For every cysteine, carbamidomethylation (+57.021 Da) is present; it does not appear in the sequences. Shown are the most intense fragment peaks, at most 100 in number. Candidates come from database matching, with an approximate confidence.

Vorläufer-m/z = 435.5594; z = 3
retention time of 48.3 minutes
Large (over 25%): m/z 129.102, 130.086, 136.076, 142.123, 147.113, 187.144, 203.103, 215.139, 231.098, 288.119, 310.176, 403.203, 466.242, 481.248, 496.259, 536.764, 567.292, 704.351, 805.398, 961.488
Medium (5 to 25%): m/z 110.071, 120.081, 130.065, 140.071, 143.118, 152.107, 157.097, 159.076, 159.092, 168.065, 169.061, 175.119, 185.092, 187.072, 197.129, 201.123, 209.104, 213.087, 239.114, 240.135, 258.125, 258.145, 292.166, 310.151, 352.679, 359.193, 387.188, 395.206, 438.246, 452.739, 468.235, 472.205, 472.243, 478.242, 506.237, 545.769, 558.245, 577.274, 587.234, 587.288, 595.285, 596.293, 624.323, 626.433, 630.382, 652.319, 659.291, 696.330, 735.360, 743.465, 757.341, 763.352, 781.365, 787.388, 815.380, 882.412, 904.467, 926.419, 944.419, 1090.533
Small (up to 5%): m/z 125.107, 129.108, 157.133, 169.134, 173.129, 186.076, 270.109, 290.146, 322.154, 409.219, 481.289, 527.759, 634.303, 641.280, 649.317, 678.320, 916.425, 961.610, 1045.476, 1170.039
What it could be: {"ITEGVTHAWYK": "secure"}
Modified residues: none | Calculated mass: 1303.6561 Da | Precursor error: +0.2 ppm | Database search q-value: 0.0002 | Neutral mass: 1303.656 Da
Ions assigned:
147.11: y(1)
310.18: y(2)
496.26: y(3)
567.29: y(4)
704.35: y(5)
352.68: y(5)²⁺
805.40: y(6)
403.20: y(6)²⁺
904.47: y(7)
452.74: y(7)²⁺
961.49: y(8)
481.25: y(8)²⁺
1090.53: y(9)
545.77: y(9)²⁺
596.29: y(10)²⁺
215.14: b(2)
129.10: y(1)-H2O
130.09: y(1)-NH3
292.17: y(2)-H2O
478.24: y(3)-H2O
787.39: y(6)-H2O
472.24: y(8)-H2O²⁺
536.76: y(9)-H2O²⁺
587.29: y(10)-H2O²⁺
197.13: b(2)-H2O
187.14: a(2)
157.10: int GV
159.08: int EG-CO
169.06: int EG-H2O
173.13: int VT-CO
187.07: int EG
201.12: int VT
203.10: int TE-CO
209.10: int HA
213.09: int TE-H2O
231.10: int TE
239.11: int TH
240.14: int GVT-H2O
258.13: int AW
258.15: int GVT
270.11: int TEG-H2O
288.12: int TEG
310.15: int THA
387.19: int TEGV
395.21: int GVTH
409.22: int VTHA
558.25: int HAWY
110.07: H immonium
136.08: Y immonium
159.09: W immonium

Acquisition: The proteins had been digested by trypsin. Tandem mass spectra were obtained on Orbitrap Exploris 480 by means of HCD fragmentation.